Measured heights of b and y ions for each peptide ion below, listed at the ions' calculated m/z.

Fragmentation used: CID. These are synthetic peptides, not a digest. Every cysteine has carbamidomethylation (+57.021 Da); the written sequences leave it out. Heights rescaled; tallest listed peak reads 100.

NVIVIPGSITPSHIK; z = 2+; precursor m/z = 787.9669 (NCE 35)
peak_mz:327.20 y:14 ion:b3
peak_mz:398.24 y:2 ion:y7++
peak_mz:426.27 y:23 ion:b4
peak_mz:518.79 y:6 ion:y10++
peak_mz:539.36 y:14 ion:b5
peak_mz:575.33 y:3 ion:y11++
peak_mz:581.34 y:4 ion:y5
peak_mz:624.87 y:1 ion:y12++
peak_mz:636.41 y:1 ion:b6
peak_mz:681.41 y:8 ion:y13++
peak_mz:682.39 y:4 ion:y6
peak_mz:882.50 y:2 ion:y8
peak_mz:893.55 y:1 ion:b9
peak_mz:939.53 y:2 ion:y9
peak_mz:994.59 y:2 ion:b10
peak_mz:1036.58 y:100 ion:y10
peak_mz:1149.66 y:17 ion:y11
peak_mz:1248.73 y:11 ion:y12
peak_mz:1361.82 y:2 ion:y13

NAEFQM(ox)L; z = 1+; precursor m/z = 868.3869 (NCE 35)
peak_mz:279.14 y:10 ion:y2
peak_mz:315.13 y:7 ion:b3
peak_mz:407.20 y:29 ion:y3
peak_mz:462.20 y:17 ion:b4
peak_mz:554.26 y:73 ion:y4
peak_mz:590.26 y:48 ion:b5
peak_mz:683.31 y:29 ion:y5
peak_mz:737.29 y:100 ion:b6
peak_mz:754.34 y:16 ion:y6

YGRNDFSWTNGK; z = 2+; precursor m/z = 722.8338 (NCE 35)
peak_mz:204.13 y:2 ion:y2
peak_mz:318.18 y:19 ion:y3
peak_mz:377.19 y:7 ion:b3
peak_mz:419.22 y:32 ion:y4
peak_mz:420.21 y:5 ion:y7++
peak_mz:477.72 y:5 ion:y8++
peak_mz:491.24 y:6 ion:b4
peak_mz:513.73 y:5 ion:b8++
peak_mz:534.74 y:10 ion:y9++
peak_mz:564.25 y:3 ion:b9++
peak_mz:605.30 y:22 ion:y5
peak_mz:606.26 y:100 ion:b5
peak_mz:612.79 y:8 ion:y10++
peak_mz:621.27 y:6 ion:b10++
peak_mz:641.30 y:22 ion:y11++
peak_mz:649.78 y:15 ion:b11++
peak_mz:692.34 y:43 ion:y6
peak_mz:753.33 y:31 ion:b6
peak_mz:839.40 y:69 ion:y7
peak_mz:840.36 y:54 ion:b7
peak_mz:954.43 y:8 ion:y8
peak_mz:1026.44 y:70 ion:b8
peak_mz:1068.47 y:11 ion:y9
peak_mz:1127.49 y:36 ion:b9
peak_mz:1224.58 y:4 ion:y10
peak_mz:1241.53 y:41 ion:b10
peak_mz:1281.60 y:2 ion:y11
peak_mz:1298.55 y:26 ion:b11

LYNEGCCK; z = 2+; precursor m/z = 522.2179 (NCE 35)
peak_mz:277.15 y:20 ion:b2
peak_mz:307.14 y:6 ion:y2
peak_mz:384.14 y:5 ion:y6++
peak_mz:391.20 y:7 ion:b3
peak_mz:465.68 y:8 ion:y7++
peak_mz:467.17 y:4 ion:y3
peak_mz:577.26 y:1 ion:b5
peak_mz:653.24 y:16 ion:y5
peak_mz:767.28 y:100 ion:y6
peak_mz:897.32 y:1 ion:b7
peak_mz:930.34 y:6 ion:y7

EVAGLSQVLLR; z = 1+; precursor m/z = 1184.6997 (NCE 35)
peak_mz:401.29 y:5 ion:y3
peak_mz:470.26 y:5 ion:b5
peak_mz:500.36 y:4 ion:y4
peak_mz:557.29 y:2 ion:b6
peak_mz:628.41 y:8 ion:y5
peak_mz:685.35 y:7 ion:b7
peak_mz:715.45 y:5 ion:y6
peak_mz:784.42 y:13 ion:b8
peak_mz:828.53 y:5 ion:y7
peak_mz:885.55 y:11 ion:y8
peak_mz:897.50 y:11 ion:b9
peak_mz:956.59 y:8 ion:y9
peak_mz:1010.59 y:5 ion:b10
peak_mz:1055.66 y:100 ion:y10

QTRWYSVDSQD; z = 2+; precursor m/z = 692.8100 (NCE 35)
peak_mz:230.11 y:2 ion:b2
peak_mz:262.10 y:15 ion:y2
peak_mz:349.14 y:22 ion:y3
peak_mz:368.18 y:3 ion:b5++
peak_mz:386.21 y:7 ion:b3
peak_mz:411.70 y:7 ion:b6++
peak_mz:461.23 y:8 ion:b7++
peak_mz:464.16 y:37 ion:y4
peak_mz:518.75 y:10 ion:b8++
peak_mz:562.26 y:25 ion:b9++
peak_mz:563.23 y:15 ion:y5
peak_mz:572.29 y:19 ion:b4
peak_mz:578.26 y:7 ion:y9++
peak_mz:626.29 y:86 ion:b10++
peak_mz:628.78 y:10 ion:y10++
peak_mz:650.26 y:59 ion:y6
peak_mz:735.36 y:59 ion:b5
peak_mz:813.33 y:14 ion:y7
peak_mz:822.39 y:24 ion:b6
peak_mz:921.46 y:100 ion:b7
peak_mz:999.41 y:19 ion:y8
peak_mz:1036.48 y:44 ion:b8
peak_mz:1123.52 y:25 ion:b9
peak_mz:1155.51 y:5 ion:y9

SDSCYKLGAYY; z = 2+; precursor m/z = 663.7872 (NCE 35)
peak_mz:203.07 y:5 ion:b2
peak_mz:290.10 y:6 ion:b3
peak_mz:345.14 y:79 ion:y2
peak_mz:371.15 y:1 ion:b6++
peak_mz:416.18 y:5 ion:y3
peak_mz:427.69 y:1 ion:b7++
peak_mz:450.13 y:10 ion:b4
peak_mz:473.20 y:11 ion:y4
peak_mz:491.72 y:5 ion:b9++
peak_mz:519.24 y:9 ion:y8++
peak_mz:562.76 y:82 ion:y9++
peak_mz:573.25 y:73 ion:b10++
peak_mz:586.29 y:30 ion:y5
peak_mz:613.19 y:34 ion:b5
peak_mz:620.27 y:3 ion:y10++
peak_mz:714.38 y:59 ion:y6
peak_mz:741.29 y:20 ion:b6
peak_mz:854.37 y:32 ion:b7
peak_mz:877.45 y:57 ion:y7
peak_mz:911.39 y:14 ion:b8
peak_mz:982.43 y:100 ion:b9
peak_mz:1037.48 y:18 ion:y8
peak_mz:1124.51 y:15 ion:y9
peak_mz:1145.49 y:48 ion:b10

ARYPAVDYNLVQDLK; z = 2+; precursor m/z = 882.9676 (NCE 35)
peak_mz:260.20 y:14 ion:y2
peak_mz:375.22 y:14 ion:y3
peak_mz:391.21 y:7 ion:b3
peak_mz:468.73 y:2 ion:b8++
peak_mz:488.26 y:2 ion:b4
peak_mz:503.28 y:16 ion:y4
peak_mz:525.75 y:7 ion:b9++
peak_mz:559.30 y:10 ion:b5
peak_mz:582.30 y:16 ion:b10++
peak_mz:602.35 y:14 ion:y5
peak_mz:603.82 y:6 ion:y10++
peak_mz:631.83 y:11 ion:b11++
peak_mz:639.34 y:2 ion:y11++
peak_mz:658.37 y:24 ion:b6
peak_mz:687.87 y:5 ion:y12++
peak_mz:695.86 y:4 ion:b12++
peak_mz:715.43 y:8 ion:y6
peak_mz:753.37 y:14 ion:b13++
peak_mz:769.40 y:6 ion:y13++
peak_mz:773.39 y:100 ion:b7
peak_mz:809.91 y:13 ion:b14++
peak_mz:829.48 y:13 ion:y7
peak_mz:847.45 y:4 ion:y14++
peak_mz:936.46 y:9 ion:b8
peak_mz:992.54 y:66 ion:y8
peak_mz:1050.50 y:18 ion:b9
peak_mz:1107.57 y:15 ion:y9
peak_mz:1163.58 y:36 ion:b10
peak_mz:1206.64 y:4 ion:y10
peak_mz:1262.65 y:52 ion:b11
peak_mz:1277.67 y:3 ion:y11
peak_mz:1374.73 y:15 ion:y12
peak_mz:1390.71 y:21 ion:b12
peak_mz:1505.74 y:76 ion:b13
peak_mz:1537.79 y:7 ion:y13
peak_mz:1618.82 y:17 ion:b14